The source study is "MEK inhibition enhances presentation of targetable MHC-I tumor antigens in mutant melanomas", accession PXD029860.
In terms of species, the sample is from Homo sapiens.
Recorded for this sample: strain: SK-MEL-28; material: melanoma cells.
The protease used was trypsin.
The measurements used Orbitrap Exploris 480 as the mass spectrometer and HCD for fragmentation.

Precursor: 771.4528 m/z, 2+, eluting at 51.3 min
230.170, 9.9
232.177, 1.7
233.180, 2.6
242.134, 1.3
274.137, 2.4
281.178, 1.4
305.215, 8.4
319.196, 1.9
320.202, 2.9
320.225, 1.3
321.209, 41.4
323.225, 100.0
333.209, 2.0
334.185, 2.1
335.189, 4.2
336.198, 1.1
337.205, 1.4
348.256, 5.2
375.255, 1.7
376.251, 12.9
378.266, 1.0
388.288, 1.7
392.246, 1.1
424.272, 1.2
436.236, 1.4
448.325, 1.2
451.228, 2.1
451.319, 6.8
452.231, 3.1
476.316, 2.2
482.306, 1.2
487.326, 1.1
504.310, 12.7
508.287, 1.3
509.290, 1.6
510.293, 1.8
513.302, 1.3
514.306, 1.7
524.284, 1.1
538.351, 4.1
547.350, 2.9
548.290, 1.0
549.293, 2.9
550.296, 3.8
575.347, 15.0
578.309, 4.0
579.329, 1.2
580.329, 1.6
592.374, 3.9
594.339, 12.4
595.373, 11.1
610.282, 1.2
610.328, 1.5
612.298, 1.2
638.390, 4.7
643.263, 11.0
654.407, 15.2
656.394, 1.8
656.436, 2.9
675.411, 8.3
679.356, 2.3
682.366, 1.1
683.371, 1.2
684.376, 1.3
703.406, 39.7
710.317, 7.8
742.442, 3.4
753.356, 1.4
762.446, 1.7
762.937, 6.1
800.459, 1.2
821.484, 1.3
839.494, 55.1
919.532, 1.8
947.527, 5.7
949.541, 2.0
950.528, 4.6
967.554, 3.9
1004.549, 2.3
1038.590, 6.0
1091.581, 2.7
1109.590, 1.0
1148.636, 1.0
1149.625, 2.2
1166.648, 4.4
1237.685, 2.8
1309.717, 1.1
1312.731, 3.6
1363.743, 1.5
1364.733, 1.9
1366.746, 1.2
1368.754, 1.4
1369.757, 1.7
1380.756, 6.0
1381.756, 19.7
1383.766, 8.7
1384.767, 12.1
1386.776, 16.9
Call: [+304.2071]-AQAQPFGSK[+304.2071] - near certain
Modified residues: a TMTpro tag on the N-terminus and a TMTpro tag on K9
Monoisotopic mass: 1540.8859 Da
Error: +3.4 ppm
Share of listed intensity explained: 39%
Protein match: Melanophilin (MLPH, Q9BV36)
Protein positions: 177-185
Protein's organism: Homo sapiens
Precursor neutral mass: 1540.891 Da
Stretches of unproven order: none
Marked peaks:
451.319  y1
538.351  y2
595.373  y3
742.442  y4
839.494  y5
967.554  y6
1038.590  y7
1166.648  y8
376.251  b1
504.310  b2
575.347  b3
703.406  b4
800.459  b5
947.527  b6
1004.549  b7
1091.581  b8
821.484  y5-H2O
949.541  y6-H2O
950.528  y6-NH3
1148.636  y8-H2O
1149.625  y8-NH3
348.256  a1
476.316  a2
547.350  a3
675.411  a4
919.532  a6
762.446  precursor-H2O++
762.937  precursor-NH3++
305.215  intact tag